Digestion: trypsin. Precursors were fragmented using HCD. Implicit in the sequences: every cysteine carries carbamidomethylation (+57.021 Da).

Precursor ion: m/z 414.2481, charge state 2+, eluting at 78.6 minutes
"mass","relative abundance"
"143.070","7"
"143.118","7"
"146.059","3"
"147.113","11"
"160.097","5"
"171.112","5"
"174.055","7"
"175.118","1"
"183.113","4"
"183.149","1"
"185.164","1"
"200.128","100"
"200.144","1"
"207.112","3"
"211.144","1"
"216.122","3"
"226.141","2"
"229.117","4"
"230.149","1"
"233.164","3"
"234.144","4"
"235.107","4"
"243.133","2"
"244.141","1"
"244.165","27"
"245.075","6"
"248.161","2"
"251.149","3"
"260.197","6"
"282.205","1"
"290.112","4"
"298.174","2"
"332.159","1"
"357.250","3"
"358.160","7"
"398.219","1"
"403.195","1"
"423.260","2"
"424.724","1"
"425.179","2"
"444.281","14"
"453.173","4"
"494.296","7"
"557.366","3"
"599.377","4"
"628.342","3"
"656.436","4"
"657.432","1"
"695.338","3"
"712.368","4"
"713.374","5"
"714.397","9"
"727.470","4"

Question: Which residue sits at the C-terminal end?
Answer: Residue: lysine (K).

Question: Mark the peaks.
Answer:
147.113	y1 +K
244.165	y2 +P
357.250	y3 +L
599.377	y5 +EL
714.397	y6 +D
229.117	b2 +LD
358.160	b3 +E

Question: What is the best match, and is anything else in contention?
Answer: {"LDELLPK": "very high, 99%"}
Probable second peptide in the scan: VAVLPLSK [z=2] - b2 171.112, y2 234.144, y4 444.281, y5 557.366, y6 656.436, y7 727.470